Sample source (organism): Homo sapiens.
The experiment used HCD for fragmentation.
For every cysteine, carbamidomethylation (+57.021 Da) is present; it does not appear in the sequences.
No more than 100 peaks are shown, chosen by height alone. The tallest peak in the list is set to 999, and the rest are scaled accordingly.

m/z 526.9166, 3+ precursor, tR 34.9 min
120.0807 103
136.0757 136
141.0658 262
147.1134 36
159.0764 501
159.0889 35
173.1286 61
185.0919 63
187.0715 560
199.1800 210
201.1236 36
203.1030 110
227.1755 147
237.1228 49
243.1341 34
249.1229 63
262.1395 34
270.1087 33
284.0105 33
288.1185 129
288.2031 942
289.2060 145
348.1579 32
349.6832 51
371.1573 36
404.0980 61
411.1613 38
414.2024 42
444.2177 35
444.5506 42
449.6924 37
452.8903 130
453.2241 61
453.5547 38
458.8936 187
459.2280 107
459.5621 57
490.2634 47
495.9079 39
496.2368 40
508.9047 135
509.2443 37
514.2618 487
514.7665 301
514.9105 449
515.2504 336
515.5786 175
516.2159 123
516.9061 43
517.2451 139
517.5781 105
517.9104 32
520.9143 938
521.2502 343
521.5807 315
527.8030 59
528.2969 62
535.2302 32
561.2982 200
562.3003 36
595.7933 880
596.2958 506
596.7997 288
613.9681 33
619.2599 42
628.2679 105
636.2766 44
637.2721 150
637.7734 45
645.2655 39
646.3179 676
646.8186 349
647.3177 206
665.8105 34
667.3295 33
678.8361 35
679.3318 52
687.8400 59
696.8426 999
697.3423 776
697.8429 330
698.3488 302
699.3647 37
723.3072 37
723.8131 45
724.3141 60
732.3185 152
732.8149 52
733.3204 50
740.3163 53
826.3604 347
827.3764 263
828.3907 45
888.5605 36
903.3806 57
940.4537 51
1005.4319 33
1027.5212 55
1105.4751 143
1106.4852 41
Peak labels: 288.2031 (y(2) +LR); 490.2634 (y(4) +SD); 561.2982 (y(5) +A); 349.6832 (y(6)(2+) +H); 414.2024 (y(7)(2+) +E); 1027.5212 (y(9) +SL); 514.2618 (y(9)(2+)); 595.7933 (y(10)(2+) +Y); 646.3179 (y(11)(2+) +T); 696.8426 (y(12)(2+) +T); 187.0715 (b(2) +GE); 288.1185 (b(3) +T); 237.1228 (y(4)-NH3(2+)); 687.8400 (y(12)-H2O(2+)); 270.1087 (b(3)-H2O); 371.1573 (b(4)-H2O); 637.2721 (b(12)-H2O(2+)); 159.0764 (a(2)); 520.9143 (prec-H2O(3+)); 173.1286 (int(SL-CO)); 185.0919 (int(TT-H2O)); 201.1236 (int(SL)); 203.1030 (int(TT)); 243.1341 (int(LE)); 411.1613 (int(HASD)); 136.0757 (immonium Y); 289.2060 (y(2)+i); 514.7665 (y(9)(2+)+i); 521.2502 (prec-H2O(3+)+i); 521.5807 (prec-H2O(3+)+2i); 562.3003 (y(5)+i); 596.2958 (y(10)(2+)+i); 596.7997 (y(10)(2+)+2i); 637.7734 (b(12)-H2O(2+)+i); 646.8186 (y(11)(2+)+i); 647.3177 (y(11)(2+)+2i); 697.3423 (y(12)(2+)+i); 697.8429 (y(12)(2+)+2i); 698.3488 (y(12)(2+)+3i)
Likeliest peptide: GETTYSLEHASDLR (high)
Theoretical neutral mass: 1577.7322 Da | Cleavages seen: 9 of 13 | Taxon: Homo sapiens | Precursor neutral mass: 1577.728 Da | Order not shown by the fragments: G1-E2, S6-L7, S11-D12, L13-R14